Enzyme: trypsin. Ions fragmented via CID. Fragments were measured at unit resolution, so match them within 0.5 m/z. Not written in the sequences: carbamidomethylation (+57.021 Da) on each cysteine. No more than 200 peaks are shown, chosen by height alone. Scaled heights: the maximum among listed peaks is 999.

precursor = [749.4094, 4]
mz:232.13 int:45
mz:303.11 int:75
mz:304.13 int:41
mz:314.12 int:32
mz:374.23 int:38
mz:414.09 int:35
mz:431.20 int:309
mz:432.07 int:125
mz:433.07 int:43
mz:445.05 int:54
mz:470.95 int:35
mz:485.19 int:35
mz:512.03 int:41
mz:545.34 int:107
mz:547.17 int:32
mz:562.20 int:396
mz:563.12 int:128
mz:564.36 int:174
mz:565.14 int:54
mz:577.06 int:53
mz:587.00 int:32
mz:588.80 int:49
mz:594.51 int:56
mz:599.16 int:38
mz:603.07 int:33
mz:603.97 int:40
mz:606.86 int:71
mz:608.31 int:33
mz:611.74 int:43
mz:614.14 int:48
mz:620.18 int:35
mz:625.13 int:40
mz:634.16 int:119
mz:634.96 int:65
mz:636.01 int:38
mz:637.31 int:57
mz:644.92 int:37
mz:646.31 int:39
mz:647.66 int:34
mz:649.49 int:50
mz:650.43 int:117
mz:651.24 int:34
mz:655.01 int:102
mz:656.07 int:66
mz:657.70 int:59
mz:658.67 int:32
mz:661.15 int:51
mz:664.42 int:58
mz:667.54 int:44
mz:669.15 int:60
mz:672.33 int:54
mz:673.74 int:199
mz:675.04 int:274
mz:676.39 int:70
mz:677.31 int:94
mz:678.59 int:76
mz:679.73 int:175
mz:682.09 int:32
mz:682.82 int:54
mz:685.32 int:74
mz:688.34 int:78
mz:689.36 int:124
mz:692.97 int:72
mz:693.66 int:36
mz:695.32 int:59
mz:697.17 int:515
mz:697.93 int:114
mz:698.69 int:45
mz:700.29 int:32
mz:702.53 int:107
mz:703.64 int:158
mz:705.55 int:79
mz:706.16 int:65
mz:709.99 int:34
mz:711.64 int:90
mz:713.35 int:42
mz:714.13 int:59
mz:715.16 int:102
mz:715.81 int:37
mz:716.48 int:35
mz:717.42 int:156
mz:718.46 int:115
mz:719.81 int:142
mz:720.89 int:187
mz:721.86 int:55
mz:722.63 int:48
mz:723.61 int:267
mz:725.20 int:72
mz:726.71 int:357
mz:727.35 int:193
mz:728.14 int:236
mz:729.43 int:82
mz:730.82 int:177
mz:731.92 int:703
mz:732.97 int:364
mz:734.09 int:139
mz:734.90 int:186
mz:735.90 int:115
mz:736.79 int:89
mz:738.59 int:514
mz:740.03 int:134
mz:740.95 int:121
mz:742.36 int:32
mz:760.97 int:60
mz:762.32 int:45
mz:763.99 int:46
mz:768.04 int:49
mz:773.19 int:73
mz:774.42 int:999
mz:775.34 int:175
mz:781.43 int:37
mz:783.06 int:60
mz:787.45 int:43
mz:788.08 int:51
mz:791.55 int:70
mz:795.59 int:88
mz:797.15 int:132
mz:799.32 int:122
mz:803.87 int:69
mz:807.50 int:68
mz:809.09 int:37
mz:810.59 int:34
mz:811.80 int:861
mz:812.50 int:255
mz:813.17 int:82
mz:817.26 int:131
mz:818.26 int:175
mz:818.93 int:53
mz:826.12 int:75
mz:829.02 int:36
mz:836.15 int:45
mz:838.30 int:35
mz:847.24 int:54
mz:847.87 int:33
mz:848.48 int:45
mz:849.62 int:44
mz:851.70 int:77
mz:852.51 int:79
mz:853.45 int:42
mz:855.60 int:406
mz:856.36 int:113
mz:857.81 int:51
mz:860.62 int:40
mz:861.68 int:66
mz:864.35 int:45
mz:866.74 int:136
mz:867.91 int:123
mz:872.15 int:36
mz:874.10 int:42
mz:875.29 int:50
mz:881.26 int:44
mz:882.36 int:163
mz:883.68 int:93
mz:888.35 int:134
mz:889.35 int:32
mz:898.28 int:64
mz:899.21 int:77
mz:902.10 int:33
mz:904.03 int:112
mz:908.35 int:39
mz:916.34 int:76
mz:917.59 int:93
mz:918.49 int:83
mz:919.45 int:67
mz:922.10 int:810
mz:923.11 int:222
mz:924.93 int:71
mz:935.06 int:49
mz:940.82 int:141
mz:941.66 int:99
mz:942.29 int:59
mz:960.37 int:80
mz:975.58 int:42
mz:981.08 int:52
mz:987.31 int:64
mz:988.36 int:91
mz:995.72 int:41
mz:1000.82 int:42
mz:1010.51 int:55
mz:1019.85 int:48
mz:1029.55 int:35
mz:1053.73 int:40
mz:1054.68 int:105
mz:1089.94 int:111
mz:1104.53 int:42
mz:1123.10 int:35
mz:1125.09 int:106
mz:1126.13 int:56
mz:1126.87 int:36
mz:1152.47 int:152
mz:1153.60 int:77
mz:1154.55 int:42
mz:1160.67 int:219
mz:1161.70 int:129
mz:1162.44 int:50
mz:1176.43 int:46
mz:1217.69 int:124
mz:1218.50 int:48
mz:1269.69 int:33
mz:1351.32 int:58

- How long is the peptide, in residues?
  Length: 29 residues.

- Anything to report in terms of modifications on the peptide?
  None to report.

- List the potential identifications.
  {"LTAFELVHDKIPATLIADSAAAALMQAGR": "99%"}

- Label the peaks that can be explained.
  - 774.42: b7+
- 811.80: y24+++ or b24+++
- 922.10: b27+++
- 855.60: b25+++ or y18-H2O++
- 562.20: y5+ or b5+
- 726.71: b21+++
- 431.20: y4+
- 1160.67: y23++ or b23++
- 775.34: b7+ 13C
- 888.35: y9+
- 432.07: y4+ 13C
- 799.32: y8-H2O+
- 1125.09: b22++
- 917.59: b17++
- 303.11: y3+
- 232.13: y2+
- 889.35: y9+ 13C

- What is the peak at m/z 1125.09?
  Ion: b22++. m/z: 1125.09. Corresponds to the first 22 residues (LTAFELVHDKIPATLIADSAAA), charge 2+.

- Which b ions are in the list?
  b7, b17, b21, b22 and b27.

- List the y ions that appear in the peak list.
  y2, y3, y4 and y9.

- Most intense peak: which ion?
  The peak at m/z 774.42 is assigned to b7+, which represents the first 7 residues (LTAFELV), charge 1+.